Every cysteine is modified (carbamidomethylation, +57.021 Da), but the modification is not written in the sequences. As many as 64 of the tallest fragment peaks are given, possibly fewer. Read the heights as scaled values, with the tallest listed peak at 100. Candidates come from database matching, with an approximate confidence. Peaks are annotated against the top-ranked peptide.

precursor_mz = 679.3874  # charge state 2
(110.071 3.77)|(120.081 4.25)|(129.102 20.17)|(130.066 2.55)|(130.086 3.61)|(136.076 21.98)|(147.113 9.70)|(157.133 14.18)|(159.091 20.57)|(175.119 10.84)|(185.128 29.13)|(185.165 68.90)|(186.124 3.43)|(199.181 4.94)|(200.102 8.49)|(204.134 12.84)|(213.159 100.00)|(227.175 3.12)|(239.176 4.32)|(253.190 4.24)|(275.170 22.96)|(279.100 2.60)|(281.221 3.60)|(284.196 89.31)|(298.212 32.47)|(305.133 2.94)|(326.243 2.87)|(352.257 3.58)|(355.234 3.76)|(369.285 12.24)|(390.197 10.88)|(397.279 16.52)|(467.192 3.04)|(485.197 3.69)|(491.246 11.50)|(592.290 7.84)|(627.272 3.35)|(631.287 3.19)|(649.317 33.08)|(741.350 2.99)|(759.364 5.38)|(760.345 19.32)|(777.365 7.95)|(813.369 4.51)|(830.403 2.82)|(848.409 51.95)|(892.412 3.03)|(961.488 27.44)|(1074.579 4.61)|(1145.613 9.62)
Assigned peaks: 147.113 [y1]; 649.317 [y7]; 777.365 [y8]; 848.409 [y9]; 961.488 [y10]; 1074.579 [y11]; 1145.613 [y12]; 213.159 [b2]; 284.196 [b3]; 397.279 [b4]; 129.102 [y1-H2O]; 130.086 [y1-NH3]; 759.364 [y8-H2O]; 760.345 [y8-NH3]; 830.403 [y9-H2O]; 185.165 [a2]; 369.285 [a4]; 157.133 [LA-CO internal]; 185.128 [LA internal]; 199.181 [LI-CO internal]; 200.102 [AQ internal]; 227.175 [LI internal]; 298.212 [LAL internal]
Ranking:
- VLALIAQATGDASK (confident)
Modified residues: none; Molecular formula: C59H104N16O20; Calculated monoisotopic mass: 1356.7613 Da; Share of listed intensity explained: 76%; Bonds covered: 7 of 13; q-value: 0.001; Protein match: Mucoidy inhibitor MuiA family protein (SAMN04488557_0880, A0A1I7MZW5); Protein positions: 161-174; Neutral mass: 1356.760 Da; Residues whose order the peaks leave open: V1-L2, A8-S13

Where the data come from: Sample from Hyphomicrobium sp. MC8b. Sample details: strain: MC8b; material: cells; medium: mineral minimal medium; time: exponential phase; genome: PRJEB40967. Protease used: trypsin. What were the spectra measured on? Q Exactive HF.